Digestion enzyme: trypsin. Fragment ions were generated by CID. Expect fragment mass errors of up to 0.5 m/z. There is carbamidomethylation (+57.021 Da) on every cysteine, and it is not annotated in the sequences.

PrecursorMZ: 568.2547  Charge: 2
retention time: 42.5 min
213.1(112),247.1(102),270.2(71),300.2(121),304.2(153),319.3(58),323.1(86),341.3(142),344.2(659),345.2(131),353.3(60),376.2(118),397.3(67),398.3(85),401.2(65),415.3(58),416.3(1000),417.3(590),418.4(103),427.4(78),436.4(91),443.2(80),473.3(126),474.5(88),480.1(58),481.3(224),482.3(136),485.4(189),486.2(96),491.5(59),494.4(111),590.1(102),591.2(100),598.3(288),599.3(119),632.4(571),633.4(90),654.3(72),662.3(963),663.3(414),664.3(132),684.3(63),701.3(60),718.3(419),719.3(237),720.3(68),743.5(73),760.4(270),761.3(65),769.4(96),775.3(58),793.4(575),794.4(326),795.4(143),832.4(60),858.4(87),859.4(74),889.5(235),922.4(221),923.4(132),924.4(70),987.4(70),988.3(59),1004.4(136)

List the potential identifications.
MDEQSQIER
P(correct): 99%

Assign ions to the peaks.
mz,ion
304.2,y2
417.3,y3
632.4,y5
760.4,y6
889.5,y7
1004.4,y8
247.1,b2
376.2,b3
832.4,b7
743.5,y6-NH3
987.4,y8-NH3
701.3,b6-H2O
418.4,y3 iso1
633.4,y5 iso1
761.3,y6 iso1

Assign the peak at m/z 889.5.
m/z 889.5 = y7; the last 7 residues (EQSQIER), charge 1+.

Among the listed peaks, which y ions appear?
y2, y3, y5, y6, y7 and y8.

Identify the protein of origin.
Tetratricopeptide repeat protein (Bd3409, Q6MHX5, Bdellovibrio bacteriovorus), residues 749 to 757.